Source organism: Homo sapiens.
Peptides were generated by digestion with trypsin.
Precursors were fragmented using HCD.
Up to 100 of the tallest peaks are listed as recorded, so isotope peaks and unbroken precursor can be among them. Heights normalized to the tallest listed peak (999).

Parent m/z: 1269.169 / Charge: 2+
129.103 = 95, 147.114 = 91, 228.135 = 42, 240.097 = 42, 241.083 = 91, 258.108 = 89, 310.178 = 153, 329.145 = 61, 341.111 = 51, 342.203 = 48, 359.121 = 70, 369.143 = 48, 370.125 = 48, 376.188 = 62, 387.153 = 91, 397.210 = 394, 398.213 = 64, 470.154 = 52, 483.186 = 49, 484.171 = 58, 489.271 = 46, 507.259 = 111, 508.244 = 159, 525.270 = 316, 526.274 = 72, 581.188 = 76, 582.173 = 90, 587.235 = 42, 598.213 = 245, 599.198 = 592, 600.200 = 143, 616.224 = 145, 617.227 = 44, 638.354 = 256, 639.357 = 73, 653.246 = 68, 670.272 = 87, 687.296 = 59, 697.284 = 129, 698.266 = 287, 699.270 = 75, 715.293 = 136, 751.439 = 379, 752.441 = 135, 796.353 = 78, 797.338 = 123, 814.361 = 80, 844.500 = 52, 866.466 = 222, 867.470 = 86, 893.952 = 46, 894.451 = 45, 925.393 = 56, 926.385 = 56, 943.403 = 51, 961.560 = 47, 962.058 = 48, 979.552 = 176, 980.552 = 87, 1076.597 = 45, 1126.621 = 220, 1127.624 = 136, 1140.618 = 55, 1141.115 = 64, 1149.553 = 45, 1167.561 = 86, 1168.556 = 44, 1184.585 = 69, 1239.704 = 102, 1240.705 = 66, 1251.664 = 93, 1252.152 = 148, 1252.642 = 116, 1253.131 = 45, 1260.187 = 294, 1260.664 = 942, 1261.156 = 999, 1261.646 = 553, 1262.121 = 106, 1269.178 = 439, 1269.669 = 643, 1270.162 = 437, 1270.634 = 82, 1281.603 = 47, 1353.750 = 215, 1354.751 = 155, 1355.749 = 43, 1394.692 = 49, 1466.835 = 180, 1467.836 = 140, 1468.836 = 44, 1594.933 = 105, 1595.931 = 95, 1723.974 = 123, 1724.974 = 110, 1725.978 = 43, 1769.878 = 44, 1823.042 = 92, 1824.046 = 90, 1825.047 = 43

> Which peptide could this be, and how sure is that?
QEENDVVEKLNLFLDLLQSYK
Match confidence: secure

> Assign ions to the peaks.
y1-H2O+ at 129.103, y1+ at 147.114, internal LN at 228.135, b2-H2O+ at 240.097, b2-NH3+ at 241.083, b2+ at 258.108, y2+ at 310.178, internal NDV at 329.145, internal END-H2O at 341.111, internal LDL at 342.203, internal END at 359.121, b3-H2O+ at 369.143, b3-NH3+ at 370.125, internal FLD at 376.188, b3+ at 387.153, y3+ at 397.210, y3+ M+1 at 398.213, b4-H2O+ at 483.186, b4-NH3+ at 484.171, internal LFLD at 489.271, y4-H2O+ at 507.259, y4-NH3+ at 508.244, y4+ at 525.270, y4+ M+1 at 526.274, b5-H2O+ at 598.213, b5-NH3+ at 599.198, b5-NH3+ M+1 at 600.200, b5+ at 616.224, b5+ M+1 at 617.227, y5+ at 638.354, y5+ M+1 at 639.357, a6+ at 687.296, b6-H2O+ at 697.284, b6-NH3+ at 698.266, b6-NH3+ M+1 at 699.270, b6+ at 715.293, y6+ at 751.439, y6+ M+1 at 752.441, b7-H2O+ at 796.353, b7-NH3+ at 797.338, b7+ at 814.361, y7+ at 866.466, y7+ M+1 at 867.470, b15++ at 893.952, b15++ M+1 at 894.451, b8-H2O+ at 925.393, b8-NH3+ at 926.385, b8+ at 943.403, y16++ at 961.560, y16++ M+1 at 962.058, y8+ at 979.552, y8+ M+1 at 980.552, y9+ at 1126.621, y9+ M+1 at 1127.624, y19++ at 1140.618, y19++ M+1 at 1141.115, b10-NH3+ at 1167.561, b10-NH3+ M+1 at 1168.556, b10+ at 1184.585, y10+ at 1239.704, y10+ M+1 at 1240.705, precursor-NH3++ at 1260.664, precursor-NH3++ M+1 at 1261.156, b11-NH3+ at 1281.603, y11+ at 1353.750, y11+ M+1 at 1354.751, y11+ M+2 at 1355.749, b12-NH3+ at 1394.692, y12+ at 1466.835, y12+ M+1 at 1467.836, y12+ M+2 at 1468.836, y13+ at 1594.933, y13+ M+1 at 1595.931, y14+ at 1723.974, y14+ M+1 at 1724.974, y14+ M+2 at 1725.978, b15-NH3+ at 1769.878, y15+ at 1823.042, y15+ M+1 at 1824.046, y15+ M+2 at 1825.047

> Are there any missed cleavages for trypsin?
The count is 1, after K9.

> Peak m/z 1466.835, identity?
The peak at m/z 1466.835 is assigned to y12+, which represents the last 12 residues (LNLFLDLLQSYK), charge 1+.

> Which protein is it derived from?
Sorting nexin-8 (SNX8, Q9Y5X2), residues 308 to 328.

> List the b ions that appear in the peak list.
b2, b3, b5, b6, b7, b8, b10 and b15.